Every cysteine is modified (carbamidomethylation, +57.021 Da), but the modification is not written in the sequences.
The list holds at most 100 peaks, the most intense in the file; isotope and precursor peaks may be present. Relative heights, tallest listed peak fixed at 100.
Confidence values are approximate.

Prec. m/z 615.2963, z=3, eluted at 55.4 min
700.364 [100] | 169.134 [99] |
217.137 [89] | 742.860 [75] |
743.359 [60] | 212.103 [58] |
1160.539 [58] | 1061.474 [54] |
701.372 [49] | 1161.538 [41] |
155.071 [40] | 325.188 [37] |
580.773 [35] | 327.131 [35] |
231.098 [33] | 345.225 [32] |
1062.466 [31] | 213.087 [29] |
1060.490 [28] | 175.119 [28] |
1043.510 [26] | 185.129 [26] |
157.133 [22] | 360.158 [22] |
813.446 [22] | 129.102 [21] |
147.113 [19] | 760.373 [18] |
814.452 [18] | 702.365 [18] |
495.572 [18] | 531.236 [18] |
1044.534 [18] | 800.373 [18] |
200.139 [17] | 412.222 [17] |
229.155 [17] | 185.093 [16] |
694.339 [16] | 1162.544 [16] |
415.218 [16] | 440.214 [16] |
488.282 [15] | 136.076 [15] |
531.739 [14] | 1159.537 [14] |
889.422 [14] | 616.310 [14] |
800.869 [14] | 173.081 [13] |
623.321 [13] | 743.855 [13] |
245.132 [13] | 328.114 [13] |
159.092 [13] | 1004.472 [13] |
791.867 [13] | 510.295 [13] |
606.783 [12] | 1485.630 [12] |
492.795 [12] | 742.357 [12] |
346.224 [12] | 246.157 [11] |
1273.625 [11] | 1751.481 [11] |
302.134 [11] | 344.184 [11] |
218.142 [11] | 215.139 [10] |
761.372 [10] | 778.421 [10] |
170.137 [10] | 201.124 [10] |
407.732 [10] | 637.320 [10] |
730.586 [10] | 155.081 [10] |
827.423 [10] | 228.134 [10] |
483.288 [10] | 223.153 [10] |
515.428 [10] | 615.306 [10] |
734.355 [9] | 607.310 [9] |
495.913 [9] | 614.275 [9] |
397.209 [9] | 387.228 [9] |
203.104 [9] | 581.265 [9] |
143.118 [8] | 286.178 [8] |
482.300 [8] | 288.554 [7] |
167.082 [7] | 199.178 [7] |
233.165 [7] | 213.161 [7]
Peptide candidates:
* IMDPNIVGN(deam)EHYDVAR [secure]
Error: +5.4 ppm
Matched intensity: 42%
Backbone bonds with an ion: 12 of 15
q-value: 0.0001
Species: Mus musculus
Neutral mass: 1842.867 Da
Residues whose order the peaks leave open: I1-M2, G8-N9, Y12-D13
Annotated peaks:
175.119 → y1
246.157 → y2
345.225 → y3
623.321 → y5
760.373 → y6
889.422 → y7
1061.474 → y9
531.236 → y9(2+)
1160.539 → y10
580.773 → y10(2+)
1273.625 → y11
637.320 → y11(2+)
694.339 → y12(2+)
742.860 → y13(2+)
800.373 → y14(2+)
245.132 → b2
360.158 → b3
742.357 → y6-H2O
734.355 → y13-NH3(2+)
791.867 → y14-NH3(2+)
217.137 → a2
325.188 → internal-PNI
327.131 → internal-DPN
440.214 → internal-DPNI
136.076 → Imm-Y
218.142 → a2 13C
531.739 → y9(2+) 13C
743.359 → y13(2+) 13C
743.855 → y13(2+) 13C2
761.372 → y6 13C
800.869 → y14(2+) 13C
1161.538 → y10 13C
1162.544 → y10 13C2

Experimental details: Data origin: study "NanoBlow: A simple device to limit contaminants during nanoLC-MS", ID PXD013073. Biological source: Mus musculus. Experimental condition: material: brain tryptic digest; dose: 100 ng peptide injected. The peptides result from digestion with trypsin. MS2 spectra: HCD, acquired on Q Exactive.